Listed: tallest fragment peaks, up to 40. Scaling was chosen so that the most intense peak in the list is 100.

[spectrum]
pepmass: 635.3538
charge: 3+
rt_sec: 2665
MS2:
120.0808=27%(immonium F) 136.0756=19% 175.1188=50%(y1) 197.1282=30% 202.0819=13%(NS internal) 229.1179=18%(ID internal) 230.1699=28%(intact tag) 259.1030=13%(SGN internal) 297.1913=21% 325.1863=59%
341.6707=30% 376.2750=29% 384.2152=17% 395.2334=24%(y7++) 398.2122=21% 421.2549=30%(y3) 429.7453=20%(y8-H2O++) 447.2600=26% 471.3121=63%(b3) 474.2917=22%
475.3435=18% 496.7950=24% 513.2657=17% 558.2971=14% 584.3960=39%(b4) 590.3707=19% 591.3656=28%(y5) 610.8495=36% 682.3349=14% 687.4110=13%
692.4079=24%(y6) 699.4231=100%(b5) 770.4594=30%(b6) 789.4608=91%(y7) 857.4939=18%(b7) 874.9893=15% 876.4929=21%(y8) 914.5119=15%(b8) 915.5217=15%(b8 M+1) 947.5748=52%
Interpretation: [TMT6plex]-AGLIDASGNSPTGIFVR
Chance of being right: 99%
Modified residues: a TMT 6/10/11-plex tag on the N-terminus; Formula: C81[13C]4H139N22[15N]O26; Theoretical neutral mass: 1903.0366 Da; Error: +1.6 ppm; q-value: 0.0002; Measured neutral mass: 1903.040 Da

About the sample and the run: Species sampled: Oceanidesulfovibrio marinus. Sample conditions: run type: fraction series; strain: CS1; material: cells. For digestion, trypsin was used. The instrument in this experiment was Q Exactive Plus; ions were fragmented by HCD.